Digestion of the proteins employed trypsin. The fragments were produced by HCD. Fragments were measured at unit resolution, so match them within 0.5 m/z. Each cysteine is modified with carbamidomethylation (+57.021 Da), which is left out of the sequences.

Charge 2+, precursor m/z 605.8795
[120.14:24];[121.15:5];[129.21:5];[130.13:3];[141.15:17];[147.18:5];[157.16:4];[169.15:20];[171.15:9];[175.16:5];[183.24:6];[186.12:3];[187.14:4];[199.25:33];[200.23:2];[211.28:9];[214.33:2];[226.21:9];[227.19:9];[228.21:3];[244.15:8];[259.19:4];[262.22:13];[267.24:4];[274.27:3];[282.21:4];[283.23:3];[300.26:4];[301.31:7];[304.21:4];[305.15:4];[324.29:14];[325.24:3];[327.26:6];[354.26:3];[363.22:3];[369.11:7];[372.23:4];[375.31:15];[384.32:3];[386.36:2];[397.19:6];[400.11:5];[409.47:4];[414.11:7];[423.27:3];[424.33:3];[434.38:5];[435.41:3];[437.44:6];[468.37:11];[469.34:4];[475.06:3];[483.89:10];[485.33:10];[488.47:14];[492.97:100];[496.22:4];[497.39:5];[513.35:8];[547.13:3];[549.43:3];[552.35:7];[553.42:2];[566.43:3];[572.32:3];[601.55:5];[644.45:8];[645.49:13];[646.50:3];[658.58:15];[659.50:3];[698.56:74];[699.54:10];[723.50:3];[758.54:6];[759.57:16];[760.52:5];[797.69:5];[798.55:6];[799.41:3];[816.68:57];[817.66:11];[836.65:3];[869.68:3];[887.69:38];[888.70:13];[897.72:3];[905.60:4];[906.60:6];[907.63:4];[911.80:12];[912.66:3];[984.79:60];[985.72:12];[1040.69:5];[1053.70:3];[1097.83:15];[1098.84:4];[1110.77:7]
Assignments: y1 (175.16), a2 (199.25), y2 (274.27), b3 (324.29), y3 (375.31), b5-18 (434.38), y10-18^2 (483.89), y4 (488.47), y10^2 (492.97), y5 (601.55), y6 (658.58), y6 13C (659.50), b8 (723.50), y7 (759.57), y7 13C (760.52), y8-18 (798.55), y8-18 13C (799.41), y8 (816.68), y8 13C (817.66), b9 (836.65), y9-18 (869.68), y9 (887.69), y9 13C (888.70), y10 (984.79), y10 13C (985.72), y11 (1097.83), y11 13C (1098.84)
Candidate: LIPAGTGLLTVR (confidence 0.99)
Molecular formula: C55H99N15O15
Calculated mass: 1209.7445 Da
Intensity explained: 49%
Source protein: DNA-directed RNA polymerase subunit beta' (rpoC, Q9RVW0)
Position in protein: 1491-1502
Taxon: Deinococcus radiodurans